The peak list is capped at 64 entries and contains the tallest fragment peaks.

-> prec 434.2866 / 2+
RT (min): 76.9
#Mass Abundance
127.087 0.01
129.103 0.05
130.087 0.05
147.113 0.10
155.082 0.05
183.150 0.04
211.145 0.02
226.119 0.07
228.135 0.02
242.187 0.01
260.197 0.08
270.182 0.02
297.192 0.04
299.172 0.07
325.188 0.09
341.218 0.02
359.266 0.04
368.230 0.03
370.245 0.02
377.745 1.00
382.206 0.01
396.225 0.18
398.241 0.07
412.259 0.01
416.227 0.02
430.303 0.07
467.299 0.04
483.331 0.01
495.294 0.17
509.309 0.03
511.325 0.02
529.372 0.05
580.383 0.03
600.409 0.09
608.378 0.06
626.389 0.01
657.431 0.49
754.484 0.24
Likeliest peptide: IPGAVAVLK (firm, 99%)
Modified residues: none | Calculated mass: 866.5589 Da | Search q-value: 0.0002 | Protein: Corrinoid/iron-sulfur protein large subunit (acsC, Q07340) | Residues: 407-415 | Measured neutral mass: 866.559 Da | Specificity: one end was not made by the enzyme
Assigned peaks:
147.113	y1+
260.197	y2+
359.266	y3+
430.303	y4+
529.372	y5+
600.409	y6+
657.431	y7+
754.484	y8+
377.745	y8++
211.145	b2+
509.309	b6+
608.378	b7+
129.103	y1-H2O+
130.087	y1-NH3+
242.187	y2-H2O+
183.150	a2+
580.383	a7+
127.087	int PG-CO
155.082	int PG
226.119	int PGA
228.135	int GAV
270.182	int VAV
299.172	int GAVA
325.188	int PGAV
341.218	int AVAV
396.225	int PGAVA
495.294	int PGAVAV

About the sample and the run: Species: Moorella thermoacetica ATCC 39073. Recorded for this sample: strain: ATCC 39073. The protease used was trypsin. Precursors were fragmented using HCD; instrument: Orbitrap Fusion Lumos.